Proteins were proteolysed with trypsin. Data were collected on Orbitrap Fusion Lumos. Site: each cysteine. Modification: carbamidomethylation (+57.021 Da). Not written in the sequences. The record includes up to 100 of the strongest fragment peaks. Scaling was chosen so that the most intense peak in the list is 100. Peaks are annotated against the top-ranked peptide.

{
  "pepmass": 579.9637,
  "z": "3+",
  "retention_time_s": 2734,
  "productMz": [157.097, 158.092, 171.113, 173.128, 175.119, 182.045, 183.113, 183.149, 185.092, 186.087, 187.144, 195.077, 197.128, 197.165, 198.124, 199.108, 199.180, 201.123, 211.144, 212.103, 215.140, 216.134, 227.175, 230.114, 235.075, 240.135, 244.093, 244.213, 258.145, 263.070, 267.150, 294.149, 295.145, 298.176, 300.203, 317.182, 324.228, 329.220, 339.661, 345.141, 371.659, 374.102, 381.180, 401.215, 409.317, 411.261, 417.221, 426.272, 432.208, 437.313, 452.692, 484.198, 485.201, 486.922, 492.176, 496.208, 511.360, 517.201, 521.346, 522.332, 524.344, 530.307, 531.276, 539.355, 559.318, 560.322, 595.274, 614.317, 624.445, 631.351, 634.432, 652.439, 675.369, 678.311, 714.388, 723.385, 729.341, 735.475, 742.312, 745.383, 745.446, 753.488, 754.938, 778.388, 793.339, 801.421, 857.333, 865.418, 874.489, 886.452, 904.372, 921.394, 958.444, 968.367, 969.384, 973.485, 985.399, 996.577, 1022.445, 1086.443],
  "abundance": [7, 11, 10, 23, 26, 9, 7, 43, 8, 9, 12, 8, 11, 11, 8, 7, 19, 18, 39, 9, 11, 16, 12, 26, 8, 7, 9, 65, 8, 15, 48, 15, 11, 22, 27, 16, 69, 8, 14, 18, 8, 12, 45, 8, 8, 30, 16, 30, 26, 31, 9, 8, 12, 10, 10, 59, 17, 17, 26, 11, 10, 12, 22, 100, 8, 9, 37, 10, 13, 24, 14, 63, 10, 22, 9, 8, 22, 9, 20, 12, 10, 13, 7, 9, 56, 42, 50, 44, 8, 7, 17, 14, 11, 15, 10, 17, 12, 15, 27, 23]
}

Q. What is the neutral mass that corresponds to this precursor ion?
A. By the relation M = (m/z − 1.00728) × 3, M is 1736.869 Da.

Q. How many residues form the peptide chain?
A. It contains 15 residues.

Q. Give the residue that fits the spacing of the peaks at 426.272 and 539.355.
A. The residue matching the gap of 113.083 is leucine or isoleucine (L/I), residue mass 113.084.

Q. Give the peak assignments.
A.
y2: 294.149
y3: 381.180
y4: 496.208
y5: 595.274
y6: 742.312
y6^2: 371.659
y7: 857.333
y8: 985.399
y9: 1086.443
b2: 216.134
b3^2: 157.097
b4: 426.272
b5: 539.355
b6: 652.439
b7: 753.488
b9: 996.577
y3-CH4SO: 317.182
y4-CH4SO: 432.208
y5-CH4SO: 531.276
y6-CH4SO: 678.311
y6-CH4SO^2: 339.661
y7-CH4SO: 793.339
y8-CH4SO: 921.394
y8-NH3: 968.367
y8-H2O^2: 484.198
y9-CH4SO: 1022.445
b2-H2O: 198.124
b2-NH3: 199.108
b5-H2O: 521.346
b5-NH3: 522.332
b6-H2O: 634.432
b7-H2O: 735.475
a5: 511.360
a6: 624.445
int(SPI): 298.176
int(PIL): 324.228
int(TQD): 345.141
int(SPIL): 411.261
int(PILI): 437.313
int(TQDM[Oxidation]): 492.176

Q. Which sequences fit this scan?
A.
  KSPILITQDM[Oxidation]VDSM[Oxidation]K: 0.99

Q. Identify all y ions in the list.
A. y2, y3, y4, y5, y6, y7, y8 and y9.

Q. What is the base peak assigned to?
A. The peak at m/z 539.355 comes from b5, that is, the first 5 residues (KSPIL), charge 1+.

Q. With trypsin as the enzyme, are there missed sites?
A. 1, namely after K1.